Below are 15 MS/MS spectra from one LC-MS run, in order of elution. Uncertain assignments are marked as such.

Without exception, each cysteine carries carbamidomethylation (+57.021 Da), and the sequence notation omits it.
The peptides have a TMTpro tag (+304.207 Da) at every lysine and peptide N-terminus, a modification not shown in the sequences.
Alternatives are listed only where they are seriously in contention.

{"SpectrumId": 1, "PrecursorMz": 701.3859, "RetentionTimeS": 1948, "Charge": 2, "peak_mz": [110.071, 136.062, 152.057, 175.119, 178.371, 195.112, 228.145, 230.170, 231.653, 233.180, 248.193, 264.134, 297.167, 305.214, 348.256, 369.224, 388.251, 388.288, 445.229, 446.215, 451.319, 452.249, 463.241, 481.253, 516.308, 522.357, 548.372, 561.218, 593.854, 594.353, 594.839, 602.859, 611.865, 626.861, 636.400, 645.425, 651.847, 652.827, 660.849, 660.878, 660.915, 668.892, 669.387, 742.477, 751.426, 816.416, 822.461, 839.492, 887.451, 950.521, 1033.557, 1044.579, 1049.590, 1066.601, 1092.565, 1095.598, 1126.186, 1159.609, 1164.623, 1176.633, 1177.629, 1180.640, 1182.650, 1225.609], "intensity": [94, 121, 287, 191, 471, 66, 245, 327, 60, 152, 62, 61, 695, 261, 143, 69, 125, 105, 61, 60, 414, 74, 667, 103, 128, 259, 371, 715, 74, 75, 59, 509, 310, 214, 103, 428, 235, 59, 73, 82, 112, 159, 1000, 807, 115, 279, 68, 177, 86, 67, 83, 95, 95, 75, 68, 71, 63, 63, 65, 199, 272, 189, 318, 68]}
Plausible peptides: {"M(+15.99)QAN(+0.98)NAK": "high"}
Molecular formula: C46[13C]14H102N12[15N]4O19S
Taxon: Mus musculus
Peaks accounted for: whole tag 305.21 | y1 451.32 | b1 452.25 | b2-64 516.31 | y2 522.36 | y3 636.40 | p-64(2+) 669.39 | y4 751.43 | b5-64 816.42 | y5 822.46 | b6-64 887.45 | y6 950.52

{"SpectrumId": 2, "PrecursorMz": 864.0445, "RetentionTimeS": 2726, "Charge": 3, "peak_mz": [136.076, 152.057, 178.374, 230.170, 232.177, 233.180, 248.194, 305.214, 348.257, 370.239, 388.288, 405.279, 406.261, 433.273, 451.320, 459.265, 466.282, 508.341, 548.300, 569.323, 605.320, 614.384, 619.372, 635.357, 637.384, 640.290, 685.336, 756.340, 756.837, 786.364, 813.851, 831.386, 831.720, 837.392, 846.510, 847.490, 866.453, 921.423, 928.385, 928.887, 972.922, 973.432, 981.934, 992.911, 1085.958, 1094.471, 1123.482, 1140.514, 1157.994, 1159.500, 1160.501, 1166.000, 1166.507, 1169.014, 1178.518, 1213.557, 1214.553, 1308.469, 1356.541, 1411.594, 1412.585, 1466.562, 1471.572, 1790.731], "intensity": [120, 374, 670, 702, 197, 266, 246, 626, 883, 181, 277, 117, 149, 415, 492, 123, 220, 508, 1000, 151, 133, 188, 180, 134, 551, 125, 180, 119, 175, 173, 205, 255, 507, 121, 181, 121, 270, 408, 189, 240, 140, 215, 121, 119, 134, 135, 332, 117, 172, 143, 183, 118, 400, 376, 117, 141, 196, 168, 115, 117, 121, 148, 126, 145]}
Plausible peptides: {"QN(+0.98)GS(+79.97)NDSDRYSDNDEGK": "moderate"}
Peaks accounted for: Y immonium 136.08 | whole tag 305.21 | a1 405.28 | b1 433.27 | y1 451.32 | y2 508.34 | b2 548.30 | b3 605.32 | y3-18 619.37 | y3 637.38 | y9-18(2+) 685.34 | b11-98(2+) 756.34 | b11-98(2+) isotope 756.84 | y11-18(2+) 786.36 | b12-98(2+) 813.85 | p-98(3+) 831.39 | p-98(3+) isotope 831.72 | y5 866.45 | b14-98(2+) 928.39 | b14-98(2+) isotope 928.89 | y15-98(2+) 972.92 | y15-98(2+) isotope 973.43 | b15-98(2+) 992.91 | y8-18 1213.56 | y8-17 1214.55

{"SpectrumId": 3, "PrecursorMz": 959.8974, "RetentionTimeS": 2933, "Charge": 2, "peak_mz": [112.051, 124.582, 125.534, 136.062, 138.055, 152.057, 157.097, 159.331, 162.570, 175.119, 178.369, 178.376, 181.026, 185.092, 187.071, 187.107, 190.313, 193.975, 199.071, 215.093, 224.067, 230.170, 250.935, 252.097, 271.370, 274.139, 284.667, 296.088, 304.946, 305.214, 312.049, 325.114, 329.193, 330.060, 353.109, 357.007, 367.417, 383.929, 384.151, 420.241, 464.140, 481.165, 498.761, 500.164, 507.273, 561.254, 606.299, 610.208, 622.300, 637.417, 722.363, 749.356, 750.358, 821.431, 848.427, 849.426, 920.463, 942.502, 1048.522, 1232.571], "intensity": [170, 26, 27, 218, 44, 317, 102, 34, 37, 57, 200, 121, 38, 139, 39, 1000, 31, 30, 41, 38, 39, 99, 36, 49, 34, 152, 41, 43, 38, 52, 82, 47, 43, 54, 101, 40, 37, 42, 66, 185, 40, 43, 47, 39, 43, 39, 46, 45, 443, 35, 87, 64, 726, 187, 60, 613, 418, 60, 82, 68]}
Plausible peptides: {"DSDQVAQS(+79.97)DGEESPA": "high", "DSDQVAQSDGEES(+79.97)PA": "very low"}
Molecular formula: C67[13C]7H117N18[15N]2O37P
Taxon: Mus musculus
Peaks accounted for (top candidate): int. SP-28 157.10 | int. SP 185.09 | int. GE 187.07 | y2 187.11 | y3 274.14 | whole tag 305.21 | b1 420.24 | b2 507.27 | b3 622.30 | a4 722.36 | b4 750.36 | a5 821.43 | b5 849.43 | b6 920.46 | b7 1048.52 | b9-98 1232.57

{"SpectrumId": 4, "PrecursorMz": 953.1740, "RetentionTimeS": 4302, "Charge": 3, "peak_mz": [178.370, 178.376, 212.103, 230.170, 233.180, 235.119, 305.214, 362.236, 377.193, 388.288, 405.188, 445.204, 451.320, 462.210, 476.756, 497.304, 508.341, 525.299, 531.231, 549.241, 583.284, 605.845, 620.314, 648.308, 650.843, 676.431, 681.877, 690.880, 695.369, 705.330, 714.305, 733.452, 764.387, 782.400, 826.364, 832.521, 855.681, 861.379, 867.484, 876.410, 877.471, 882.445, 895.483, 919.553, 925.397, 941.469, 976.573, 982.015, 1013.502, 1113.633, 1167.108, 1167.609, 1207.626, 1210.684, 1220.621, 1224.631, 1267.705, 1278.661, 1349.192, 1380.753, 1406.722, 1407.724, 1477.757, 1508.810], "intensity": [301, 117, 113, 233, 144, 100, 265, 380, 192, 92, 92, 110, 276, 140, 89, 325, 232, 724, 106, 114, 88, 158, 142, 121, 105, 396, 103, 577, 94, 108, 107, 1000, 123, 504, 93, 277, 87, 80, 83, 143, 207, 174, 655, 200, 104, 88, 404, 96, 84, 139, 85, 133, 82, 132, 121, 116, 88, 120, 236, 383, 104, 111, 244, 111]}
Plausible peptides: {"GYP(+15.99)GSIGPTGAAGAP(+15.99)GPHGSVGPAGK": "moderate"}
Peaks accounted for: int. PH 235.12 | whole tag 305.21 | b1 362.24 | int. P(+15.99)GPH 405.19 | y1 451.32 | int. P(+15.99)GPHG 462.21 | a2 497.30 | y2 508.34 | b2 525.30 | int. P(+15.99)GPHGS 549.24 | y10(2+) 605.85 | y4 676.43 | y12-18(2+) 681.88 | y12(2+) 690.88 | b4 695.37 | y5 733.45 | b5-18 764.39 | b5 782.40 | y6 832.52 | a6 867.48 | b6-18 877.47 | b6 895.48 | y7 919.55 | b18(2+) 941.47 | y8 976.57 | y20(2+) 982.02 | b20(2+) 1013.50 | y9 1113.63 | y24(2+) 1167.11 | y24(2+) isotope 1167.61 | b10 1207.63 | y10 1210.68 | y11 1267.71 | b11 1278.66 | y12 1380.75 | b13 1406.72 | b13 isotope 1407.72 | b14 1477.76 | y14 1508.81

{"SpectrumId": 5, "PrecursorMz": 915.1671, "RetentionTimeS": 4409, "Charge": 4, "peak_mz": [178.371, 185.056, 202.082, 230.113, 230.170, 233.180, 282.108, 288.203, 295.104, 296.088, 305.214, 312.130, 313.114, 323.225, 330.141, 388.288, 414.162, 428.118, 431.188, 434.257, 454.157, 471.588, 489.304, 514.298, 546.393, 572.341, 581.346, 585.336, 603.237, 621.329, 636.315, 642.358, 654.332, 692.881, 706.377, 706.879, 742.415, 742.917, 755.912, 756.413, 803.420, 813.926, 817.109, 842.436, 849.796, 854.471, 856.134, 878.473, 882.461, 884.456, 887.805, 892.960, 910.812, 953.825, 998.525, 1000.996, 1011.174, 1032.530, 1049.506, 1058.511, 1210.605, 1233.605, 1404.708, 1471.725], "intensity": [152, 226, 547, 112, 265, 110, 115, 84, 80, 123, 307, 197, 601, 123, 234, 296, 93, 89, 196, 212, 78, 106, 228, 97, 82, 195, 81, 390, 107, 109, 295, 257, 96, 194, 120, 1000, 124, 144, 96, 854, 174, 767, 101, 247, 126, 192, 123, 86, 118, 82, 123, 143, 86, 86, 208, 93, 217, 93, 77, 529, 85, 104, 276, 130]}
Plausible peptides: {"ESDTKNEVN(+0.98)GT(+79.97)SEDIKSEGDTQS(+79.97)N": "high"}
Molecular formula: C124[13C]21H238N32[15N]6O66P2
Taxon: Mus musculus
Peaks accounted for: y2-98 202.08 | int. TQ 230.11 | whole tag 305.21 | y3-98 330.14 | y3 428.12 | y4-98 431.19 | b1 434.26 | int. IK 546.39 | b5(2+) 585.34 | y6-98 603.24 | b3 636.32 | b6(2+) 642.36 | b7(2+) 706.88 | b8(2+) 756.41 | b9(2+) 813.93 | b10(2+) 842.44 | b14-98(2+) 1049.51

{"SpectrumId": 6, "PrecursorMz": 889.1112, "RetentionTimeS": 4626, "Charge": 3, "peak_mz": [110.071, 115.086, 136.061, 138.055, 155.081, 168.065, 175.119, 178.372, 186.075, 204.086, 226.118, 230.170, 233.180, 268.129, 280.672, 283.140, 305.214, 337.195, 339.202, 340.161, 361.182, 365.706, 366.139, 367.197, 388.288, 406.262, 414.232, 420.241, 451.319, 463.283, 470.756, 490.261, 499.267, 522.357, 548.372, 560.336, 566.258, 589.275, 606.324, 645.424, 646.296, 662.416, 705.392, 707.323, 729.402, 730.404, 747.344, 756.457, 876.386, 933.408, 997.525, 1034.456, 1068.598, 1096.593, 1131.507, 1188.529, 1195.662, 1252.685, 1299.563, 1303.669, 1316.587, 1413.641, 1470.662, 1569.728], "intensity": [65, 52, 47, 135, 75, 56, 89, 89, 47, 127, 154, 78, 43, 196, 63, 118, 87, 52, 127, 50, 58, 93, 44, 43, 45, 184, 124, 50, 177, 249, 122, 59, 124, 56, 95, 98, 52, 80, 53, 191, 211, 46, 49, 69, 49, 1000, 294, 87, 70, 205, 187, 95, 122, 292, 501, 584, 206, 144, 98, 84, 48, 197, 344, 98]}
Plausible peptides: {"TGPP(+15.99)GPP(+15.99)GVVGPQGPTGETGPMGER": "moderate"}
Peaks accounted for: int. GP 155.08 | y1 175.12 | int. PQ 226.12 | int. GPP(+15.99) 268.13 | int. GPQ 283.14 | whole tag 305.21 | int. GPQG 340.16 | y3 361.18 | int. PP(+15.99)GV 367.20 | b1 406.26 | b2 463.28 | b3 560.34 | y11(2+) 566.26 | y5 589.28 | y6 646.30 | y14(2+) 707.32 | b5 730.40 | y7 747.34 | y8 876.39 | y9 933.41 | b8 997.53 | y10 1034.46 | a9 1068.60 | b9 1096.59 | y11 1131.51 | y12 1188.53 | b10 1195.66 | b11 1252.69 | y13-17 1299.56 | y13 1316.59 | y14 1413.64 | y15 1470.66 | y16 1569.73

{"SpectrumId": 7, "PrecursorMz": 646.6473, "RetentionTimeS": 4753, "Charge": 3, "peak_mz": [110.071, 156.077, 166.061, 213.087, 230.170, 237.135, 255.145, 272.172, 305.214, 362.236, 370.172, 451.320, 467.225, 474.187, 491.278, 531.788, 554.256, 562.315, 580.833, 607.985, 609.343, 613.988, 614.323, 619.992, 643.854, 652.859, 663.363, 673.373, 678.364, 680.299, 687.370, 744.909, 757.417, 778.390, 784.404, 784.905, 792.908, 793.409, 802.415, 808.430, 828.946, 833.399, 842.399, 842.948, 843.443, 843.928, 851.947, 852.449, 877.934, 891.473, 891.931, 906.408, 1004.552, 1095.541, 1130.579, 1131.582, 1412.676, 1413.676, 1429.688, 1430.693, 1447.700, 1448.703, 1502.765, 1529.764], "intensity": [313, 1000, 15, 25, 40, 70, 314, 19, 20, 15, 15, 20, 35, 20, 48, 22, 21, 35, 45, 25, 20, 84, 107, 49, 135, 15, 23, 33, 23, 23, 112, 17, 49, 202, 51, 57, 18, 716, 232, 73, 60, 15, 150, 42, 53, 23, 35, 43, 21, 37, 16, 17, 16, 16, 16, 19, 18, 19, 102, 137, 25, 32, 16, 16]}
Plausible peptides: {"GEATDLLRGS(+79.97)SPDVH": "high", "GEATDLLRGSS(+79.97)PDVH": "very low"}
Molecular formula: C72[13C]7H130N21[15N]2O31P
Taxon: Mus musculus
Peaks accounted for (top candidate): H immonium 110.07 | y1 156.08 | int. PD 213.09 | y2-18 237.14 | y2 255.15 | whole tag 305.21 | b1 362.24 | y3 370.17 | y4 467.23 | b2 491.28 | y10-98(2+) 531.79 | y5 554.26 | b3 562.32 | b8(2+) 580.83 | b9(2+) 609.34 | p-98(3+) 613.99 | p-98(3+) isotope 614.32 | b10-98(2+) 643.85 | b4 663.36 | y7-98 680.30 | b11-98(2+) 687.37 | b5 778.39 | b13-98(2+) 793.41 | b13-18(2+) 833.40 | b13(2+) 842.40 | b14-98(2+) 842.95 | b14-98(2+) isotope 843.44 | b6 891.47 | b14(2+) 891.93 | b7 1004.55

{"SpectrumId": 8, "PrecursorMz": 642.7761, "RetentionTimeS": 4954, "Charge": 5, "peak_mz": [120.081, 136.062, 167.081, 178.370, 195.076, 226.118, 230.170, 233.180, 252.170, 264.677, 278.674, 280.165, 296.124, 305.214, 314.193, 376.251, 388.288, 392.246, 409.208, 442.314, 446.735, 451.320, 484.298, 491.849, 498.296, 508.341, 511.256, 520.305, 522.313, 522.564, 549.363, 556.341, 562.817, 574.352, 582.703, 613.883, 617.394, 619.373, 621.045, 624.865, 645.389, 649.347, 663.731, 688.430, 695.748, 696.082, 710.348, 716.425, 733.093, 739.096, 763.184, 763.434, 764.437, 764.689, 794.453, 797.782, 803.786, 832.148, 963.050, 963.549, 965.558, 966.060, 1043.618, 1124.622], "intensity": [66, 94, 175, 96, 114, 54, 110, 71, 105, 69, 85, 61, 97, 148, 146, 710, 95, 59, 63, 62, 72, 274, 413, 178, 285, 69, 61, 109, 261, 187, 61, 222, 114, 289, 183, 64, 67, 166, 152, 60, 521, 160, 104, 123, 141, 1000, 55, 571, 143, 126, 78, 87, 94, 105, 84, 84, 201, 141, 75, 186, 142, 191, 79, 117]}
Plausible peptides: no reliable match

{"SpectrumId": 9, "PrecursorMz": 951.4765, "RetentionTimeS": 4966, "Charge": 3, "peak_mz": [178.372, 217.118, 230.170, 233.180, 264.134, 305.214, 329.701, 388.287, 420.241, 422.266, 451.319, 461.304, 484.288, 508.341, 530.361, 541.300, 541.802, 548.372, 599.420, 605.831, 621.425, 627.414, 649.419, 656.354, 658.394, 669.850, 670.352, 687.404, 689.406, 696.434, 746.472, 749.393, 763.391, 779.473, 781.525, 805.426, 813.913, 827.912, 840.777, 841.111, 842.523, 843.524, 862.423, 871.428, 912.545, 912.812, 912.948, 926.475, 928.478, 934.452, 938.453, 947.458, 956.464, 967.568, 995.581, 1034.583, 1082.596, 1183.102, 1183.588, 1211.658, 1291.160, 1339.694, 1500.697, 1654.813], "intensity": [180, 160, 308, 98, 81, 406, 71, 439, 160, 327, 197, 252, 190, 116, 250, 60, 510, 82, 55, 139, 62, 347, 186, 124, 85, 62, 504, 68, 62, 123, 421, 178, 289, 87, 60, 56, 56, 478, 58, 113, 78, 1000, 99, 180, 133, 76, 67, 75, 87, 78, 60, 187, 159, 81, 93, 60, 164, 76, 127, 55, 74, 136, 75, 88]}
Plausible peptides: {"DKDDQEWESTS(+79.97)PPKPT": "moderate", "DKDDQEWES(+79.97)TSPPKPT": "very low", "DKDDQEWEST(+79.97)SPPKPT": "very low"}
Taxon: Mus musculus
Peaks accounted for (top candidate): y2 217.12 | whole tag 305.21 | b1 420.24 | y5(2+) 422.27 | b3(2+) 484.29 | int. PK 530.36 | b4(2+) 541.80 | b5(2+) 605.83 | int. PPK 627.41 | y3 649.42 | b6(2+) 670.35 | y4 746.47 | b7(2+) 763.39 | b8(2+) 827.91 | y5 843.52 | b9-18(2+) 862.42 | b9(2+) 871.43 | y6-98 912.55 | b10-18(2+) 912.95 | b11-98(2+) 956.46 | b3 967.57 | b4 1082.60 | b6 1339.69 | b8 1654.81

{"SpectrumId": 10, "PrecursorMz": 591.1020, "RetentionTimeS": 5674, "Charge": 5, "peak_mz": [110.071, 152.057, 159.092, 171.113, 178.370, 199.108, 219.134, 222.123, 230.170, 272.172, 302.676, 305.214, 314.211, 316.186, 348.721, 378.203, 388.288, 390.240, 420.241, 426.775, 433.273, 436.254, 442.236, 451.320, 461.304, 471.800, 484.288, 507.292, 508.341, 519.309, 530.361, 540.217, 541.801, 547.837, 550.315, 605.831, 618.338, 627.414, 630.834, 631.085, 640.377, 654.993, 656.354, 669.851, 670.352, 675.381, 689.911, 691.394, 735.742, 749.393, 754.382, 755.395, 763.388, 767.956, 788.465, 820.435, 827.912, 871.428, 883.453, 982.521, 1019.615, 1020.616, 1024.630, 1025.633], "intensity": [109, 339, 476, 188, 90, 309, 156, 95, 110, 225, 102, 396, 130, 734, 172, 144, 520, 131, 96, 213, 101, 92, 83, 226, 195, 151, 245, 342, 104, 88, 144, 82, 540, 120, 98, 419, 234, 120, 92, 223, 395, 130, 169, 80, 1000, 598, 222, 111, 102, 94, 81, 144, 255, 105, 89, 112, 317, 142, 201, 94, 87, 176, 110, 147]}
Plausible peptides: {"DKDDQEWES(+79.97)TSPPKPTV": "moderate", "DKDDQEWESTS(+79.97)PPKPTV": "very low"}
Taxon: Mus musculus
Peaks accounted for (top candidate): W immonium 159.09 | y2 219.13 | whole tag 305.21 | y3 316.19 | b1 420.24 | b2(2+) 426.78 | y6(2+) 471.80 | b3(2+) 484.29 | b4(2+) 541.80 | b5(2+) 605.83 | int. PPK 627.41 | b6(2+) 670.35 | b7-18(2+) 754.38 | b7(2+) 763.39 | b8(2+) 827.91 | y12(2+) 871.43

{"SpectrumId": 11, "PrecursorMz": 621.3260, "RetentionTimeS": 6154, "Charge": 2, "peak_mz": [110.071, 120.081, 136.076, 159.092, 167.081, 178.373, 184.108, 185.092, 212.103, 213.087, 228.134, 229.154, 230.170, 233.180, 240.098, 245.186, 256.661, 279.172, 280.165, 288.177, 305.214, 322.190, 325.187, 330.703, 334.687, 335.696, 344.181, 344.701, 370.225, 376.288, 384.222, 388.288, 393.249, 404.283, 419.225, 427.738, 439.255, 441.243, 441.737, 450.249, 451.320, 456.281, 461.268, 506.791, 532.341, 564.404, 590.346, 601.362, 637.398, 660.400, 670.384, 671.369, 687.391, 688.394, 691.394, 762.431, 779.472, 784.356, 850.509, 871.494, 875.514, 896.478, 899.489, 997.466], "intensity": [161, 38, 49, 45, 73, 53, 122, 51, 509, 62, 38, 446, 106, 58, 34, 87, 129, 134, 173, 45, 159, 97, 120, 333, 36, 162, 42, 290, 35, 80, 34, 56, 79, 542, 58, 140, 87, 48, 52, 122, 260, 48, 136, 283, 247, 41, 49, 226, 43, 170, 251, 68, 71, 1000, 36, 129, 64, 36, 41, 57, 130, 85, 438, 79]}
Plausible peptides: {"VQS(+79.97)SPNLL": "low", "VQSS(+79.97)PNLL": "low"}
Taxon: Mus musculus
Peaks accounted for (top candidate): y2 245.19 | whole tag 305.21 | int. PNL 325.19 | a1 376.29 | b1 404.28 | y4-17 439.26 | y4 456.28 | b2 532.34 | b3-98 601.36 | b4-98 688.39 | b6-98 899.49 | b6 997.47

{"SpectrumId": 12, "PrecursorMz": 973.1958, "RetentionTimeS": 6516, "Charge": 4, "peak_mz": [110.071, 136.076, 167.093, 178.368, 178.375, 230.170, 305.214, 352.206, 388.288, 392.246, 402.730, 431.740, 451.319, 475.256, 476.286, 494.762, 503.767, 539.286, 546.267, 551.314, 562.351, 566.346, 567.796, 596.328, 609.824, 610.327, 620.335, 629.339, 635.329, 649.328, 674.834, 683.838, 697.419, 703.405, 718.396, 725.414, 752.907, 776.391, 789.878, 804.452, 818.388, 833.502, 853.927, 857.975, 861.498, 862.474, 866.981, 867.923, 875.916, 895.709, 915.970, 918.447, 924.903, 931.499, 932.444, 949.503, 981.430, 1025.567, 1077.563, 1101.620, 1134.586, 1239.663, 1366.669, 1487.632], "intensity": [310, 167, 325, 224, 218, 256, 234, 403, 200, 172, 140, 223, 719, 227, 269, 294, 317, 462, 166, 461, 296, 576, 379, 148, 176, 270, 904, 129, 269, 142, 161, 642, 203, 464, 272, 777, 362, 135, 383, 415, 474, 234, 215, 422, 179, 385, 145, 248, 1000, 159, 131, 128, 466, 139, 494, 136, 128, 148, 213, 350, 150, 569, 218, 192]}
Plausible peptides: {"SLGYHSGAGYS(+79.97)PDGVEPIS(+79.97)PVSS(+79.97)PSLTHDK": "high", "SLGYHSGAGYS(+79.97)PDGVEPIS(+79.97)PVS(+79.97)SPSLTHDK": "very low"}
Molecular formula: C149[13C]14H254N37[15N]4O62P3
Taxon: Mus musculus
Peaks accounted for (top candidate): H immonium 110.07 | Y immonium 136.08 | whole tag 305.21 | y3(2+) 352.21 | b1 392.25 | y4(2+) 402.73 | b5(2+) 431.74 | y1 451.32 | b6(2+) 475.26 | b7-18(2+) 494.76 | b7(2+) 503.77 | b8(2+) 539.29 | y7(2+) 551.31 | b3 562.35 | y2 566.35 | b9(2+) 567.80 | y9-98(2+) 629.34 | b10(2+) 649.33 | b11-98(2+) 683.84 | a4 697.42 | y3 703.41 | b4 725.41 | y11(2+) 776.39 | b13-98(2+) 789.88 | y4 804.45 | b14-98(2+) 818.39 | b5 862.47 | b15-98(2+) 867.92 | y14-98(2+) 915.97 | b6-18 931.50 | b16-98(2+) 932.44 | b6 949.50 | b16(2+) 981.43 | b8 1077.56 | y7 1101.62 | b9 1134.59 | b11-98 1366.67

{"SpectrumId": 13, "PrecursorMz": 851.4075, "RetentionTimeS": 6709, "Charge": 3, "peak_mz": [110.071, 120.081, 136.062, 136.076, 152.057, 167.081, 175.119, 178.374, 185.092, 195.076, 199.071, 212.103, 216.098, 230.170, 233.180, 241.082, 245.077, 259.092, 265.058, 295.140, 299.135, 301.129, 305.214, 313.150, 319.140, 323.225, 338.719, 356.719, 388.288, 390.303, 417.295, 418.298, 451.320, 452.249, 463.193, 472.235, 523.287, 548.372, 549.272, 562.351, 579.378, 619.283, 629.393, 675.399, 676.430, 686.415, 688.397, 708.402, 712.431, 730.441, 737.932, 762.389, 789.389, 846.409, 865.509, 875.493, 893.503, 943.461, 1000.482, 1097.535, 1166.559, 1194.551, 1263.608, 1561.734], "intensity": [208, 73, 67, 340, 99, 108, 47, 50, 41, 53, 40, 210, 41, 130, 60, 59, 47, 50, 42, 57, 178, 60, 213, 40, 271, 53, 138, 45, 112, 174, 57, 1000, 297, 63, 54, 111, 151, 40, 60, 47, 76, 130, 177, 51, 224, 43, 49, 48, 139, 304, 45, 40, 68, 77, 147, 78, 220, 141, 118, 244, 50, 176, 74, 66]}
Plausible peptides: {"LPNTYPNSPS(+79.97)PGPGGLGGSVHY": "low", "LPNTYPNS(+79.97)PSPGPGGLGGSVHY": "low"}
Taxon: Mus musculus
Peaks accounted for (top candidate): H immonium 110.07 | Y immonium 136.08 | int. SP-18 167.08 | int. SP 185.09 | int. PN 212.10 | int. NT 216.10 | int. PS(+79.97) 265.06 | int. PNT-18 295.14 | int. PNS 299.14 | y2-18 301.13 | whole tag 305.21 | int. PNT 313.15 | y2 319.14 | a1 390.30 | b1 418.30 | y10(2+) 472.24 | y12(2+) 549.27 | y6 619.28 | b3 629.39 | b4-18 712.43 | b4 730.44 | y8 789.39 | y9 846.41 | a5 865.51 | b5-18 875.49 | b5 893.50 | y10 943.46 | y11 1000.48 | y12 1097.54 | y13-98 1166.56 | y14-98 1263.61 | y17-98 1561.73

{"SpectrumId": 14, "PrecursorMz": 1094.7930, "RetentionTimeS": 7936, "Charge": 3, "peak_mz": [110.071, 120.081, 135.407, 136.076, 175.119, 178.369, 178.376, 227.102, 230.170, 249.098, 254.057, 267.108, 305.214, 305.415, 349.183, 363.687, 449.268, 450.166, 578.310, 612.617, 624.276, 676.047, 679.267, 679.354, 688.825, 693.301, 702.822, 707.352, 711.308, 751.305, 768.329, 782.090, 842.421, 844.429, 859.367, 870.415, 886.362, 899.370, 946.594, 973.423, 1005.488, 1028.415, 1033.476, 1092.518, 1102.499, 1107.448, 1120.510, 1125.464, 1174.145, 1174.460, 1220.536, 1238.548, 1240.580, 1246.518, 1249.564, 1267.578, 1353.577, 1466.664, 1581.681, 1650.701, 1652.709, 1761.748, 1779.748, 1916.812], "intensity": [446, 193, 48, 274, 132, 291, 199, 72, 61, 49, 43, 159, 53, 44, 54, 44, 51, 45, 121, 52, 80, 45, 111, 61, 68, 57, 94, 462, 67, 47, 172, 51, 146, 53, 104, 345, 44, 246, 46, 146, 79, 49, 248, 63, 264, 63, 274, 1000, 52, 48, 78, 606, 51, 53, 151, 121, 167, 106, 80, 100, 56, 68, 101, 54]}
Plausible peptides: {"GSEEYYSFHES(+79.97)DLDLPEMGSGSMSSR at M+1": "very high"}
Molecular formula: C129[13C]7H203N32[15N]2O54PS2
Taxon: Mus musculus
Peaks accounted for: H immonium 110.07 | F immonium 120.08 | Y immonium 136.08 | y1 175.12 | int. PE 227.10 | int. HE-18 249.10 | int. HE 267.11 | whole tag 305.21 | y3 349.18 | b2 449.27 | b3 578.31 | y6 624.28 | a4 679.35 | y7-18 693.30 | b9(2+) 702.82 | b4 707.35 | y7 711.31 | y8-17 751.31 | y8 768.33 | a5 842.42 | b12-98(2+) 859.37 | b5 870.42 | y9 899.37 | b14-98(2+) 973.42 | a6 1005.49 | y10 1028.42 | b6 1033.48 | a7 1092.52 | b7-18 1102.50 | y11-18 1107.45 | b7 1120.51 | y11 1125.46 | y12-18 1220.54 | y12 1238.55 | b8-18 1249.56 | b8 1267.58 | y13 1353.58 | y14 1466.66 | y15 1581.68 | y16-98 1650.70 | y17-98 1779.75 | y18-98 1916.81

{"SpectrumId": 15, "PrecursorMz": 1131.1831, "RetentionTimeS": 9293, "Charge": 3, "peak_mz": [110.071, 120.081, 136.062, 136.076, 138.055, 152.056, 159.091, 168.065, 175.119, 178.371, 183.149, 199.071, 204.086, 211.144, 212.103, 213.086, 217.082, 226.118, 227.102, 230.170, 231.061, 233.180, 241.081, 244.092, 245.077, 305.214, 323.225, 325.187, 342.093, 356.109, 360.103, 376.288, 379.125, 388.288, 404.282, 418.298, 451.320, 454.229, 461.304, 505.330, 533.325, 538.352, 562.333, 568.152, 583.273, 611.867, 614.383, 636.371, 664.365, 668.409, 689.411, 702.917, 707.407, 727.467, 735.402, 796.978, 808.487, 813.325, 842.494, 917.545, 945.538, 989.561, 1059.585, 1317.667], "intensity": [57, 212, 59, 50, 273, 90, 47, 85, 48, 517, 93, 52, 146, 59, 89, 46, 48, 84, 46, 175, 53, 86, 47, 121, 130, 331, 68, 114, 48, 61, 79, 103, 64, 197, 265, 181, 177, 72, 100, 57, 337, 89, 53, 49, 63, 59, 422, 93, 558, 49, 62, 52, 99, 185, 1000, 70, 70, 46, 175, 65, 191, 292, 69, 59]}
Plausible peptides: {"VEMAPLNEEDDEDEDS(+79.97)TVFDIKY": "moderate", "VEMAPLNEEDDEDEDST(+79.97)VFDIKY": "very low"}
Taxon: Mus musculus
Peaks accounted for (top candidate): F immonium 120.08 | Y immonium 136.08 | int. PL-28 183.15 | int. PL 211.14 | int. ED-28 217.08 | int. DD 231.06 | int. NE 244.09 | int. ED 245.08 | whole tag 305.21 | int. PLN 325.19 | int. EDD-18 342.09 | int. EDD 360.10 | a1 376.29 | b1 404.28 | int. PLNE 454.23 | a2 505.33 | b2 533.33 | int. PLNEE 583.27 | y2 614.38 | a3 636.37 | b3 664.37 | a4 707.41 | y3 727.47 | b4 735.40 | int. FDIK 808.49 | y4 842.49 | a6 917.55 | b6 945.54 | y5 989.56 | b7 1059.59 | b9 1317.67

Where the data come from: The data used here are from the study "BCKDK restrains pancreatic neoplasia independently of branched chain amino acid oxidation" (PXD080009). Biological source: Mus musculus. Mouse pancreas tissue from a KRAS G12D PanIN model was analysed to study the role of BCKDK and BCKDH complex loss in pancreatic neoplasia. Phosphopeptides were enriched and quantified with TMT 16-plex labelling. Conditions of this sample: material: pancreas tissue; extract: phosphopeptide enrichment (Fe-NTA). The digest was prepared with trypsin. Instrument = Orbitrap Fusion Lumos; fragmentation = HCD.